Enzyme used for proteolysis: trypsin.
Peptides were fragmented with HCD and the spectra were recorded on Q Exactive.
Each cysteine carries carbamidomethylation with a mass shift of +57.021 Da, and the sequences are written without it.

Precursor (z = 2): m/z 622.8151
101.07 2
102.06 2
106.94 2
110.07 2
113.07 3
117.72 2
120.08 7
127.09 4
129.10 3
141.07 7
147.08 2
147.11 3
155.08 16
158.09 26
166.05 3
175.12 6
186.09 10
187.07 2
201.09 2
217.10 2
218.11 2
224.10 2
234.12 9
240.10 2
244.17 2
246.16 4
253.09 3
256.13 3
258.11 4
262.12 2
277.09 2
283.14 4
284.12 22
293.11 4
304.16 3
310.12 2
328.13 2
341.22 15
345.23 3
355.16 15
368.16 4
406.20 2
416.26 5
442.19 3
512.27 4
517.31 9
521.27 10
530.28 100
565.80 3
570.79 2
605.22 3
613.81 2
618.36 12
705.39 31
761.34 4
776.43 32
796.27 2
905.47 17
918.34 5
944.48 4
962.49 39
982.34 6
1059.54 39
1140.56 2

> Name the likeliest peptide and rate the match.
NAPGEASTTAVAR
Estimated probability: 99%

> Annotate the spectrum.
102.06 is immonium E; 127.09 is internal PG-CO; 155.08 is internal PG; 158.09 is a2; 175.12 is y1; 186.09 is b2; 187.07 is internal GE; 201.09 is internal EA; 240.10 is internal GEA-H2O; 246.16 is y2; 258.11 is internal GEA; 283.14 is b3; 284.12 is internal PGE; 345.23 is y3; 355.16 is internal APGE; 416.26 is y4; 517.31 is y5; 521.27 is y11-H2O^2+; 530.28 is y11^2+; 565.80 is y12^2+; 613.81 is p-H2O^2+; 618.36 is y6; 705.39 is y7; 776.43 is y8; 905.47 is y9; 944.48 is y10-H2O; 962.49 is y10; 1059.54 is y11